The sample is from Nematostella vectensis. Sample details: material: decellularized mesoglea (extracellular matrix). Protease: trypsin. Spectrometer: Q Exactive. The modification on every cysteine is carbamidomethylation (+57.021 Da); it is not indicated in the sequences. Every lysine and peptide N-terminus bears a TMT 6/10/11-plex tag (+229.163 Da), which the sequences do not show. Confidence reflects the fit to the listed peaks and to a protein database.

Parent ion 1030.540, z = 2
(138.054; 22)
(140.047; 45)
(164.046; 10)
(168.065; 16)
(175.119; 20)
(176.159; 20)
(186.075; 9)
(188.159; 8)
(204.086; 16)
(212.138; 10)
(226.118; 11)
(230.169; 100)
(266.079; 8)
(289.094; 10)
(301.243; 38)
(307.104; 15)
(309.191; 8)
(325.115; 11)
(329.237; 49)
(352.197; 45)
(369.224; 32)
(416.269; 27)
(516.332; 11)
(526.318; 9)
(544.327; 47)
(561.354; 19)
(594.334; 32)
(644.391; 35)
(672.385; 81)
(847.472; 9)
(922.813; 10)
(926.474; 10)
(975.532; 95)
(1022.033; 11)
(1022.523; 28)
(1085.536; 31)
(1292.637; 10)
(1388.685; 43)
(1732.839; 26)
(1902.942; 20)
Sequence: VSQQPGSGN(deam)GAGPVPQPPR
Match probability: 0.98
Modifications: deamidation on N9; Explained intensity: 68%; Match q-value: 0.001; Protein: 33 kDa inner dynein arm light chain, axonemal (NEMVEDRAFT_v1g234328, A7RQ98); Position in protein: 33-51; Precursor neutral mass: 2059.065 Da; Order not fixed by the main ion series: P5-N9, G10-A11, G12-V14, P15-Q16
Fragment assignments: 175.119 [y1], 369.224 [y3], 594.334 [y5], 847.472 [y8], 975.532 [y10], 1388.685 [y15], 329.237 [b1], 416.269 [b2], 544.327 [b3], 672.385 [b4], 1085.536 [b9], 352.197 [y3-NH3], 526.318 [b3-H2O], 301.243 [a1], 516.332 [a3], 644.391 [a4], 226.118 [internal QP], 230.169 [tag ion]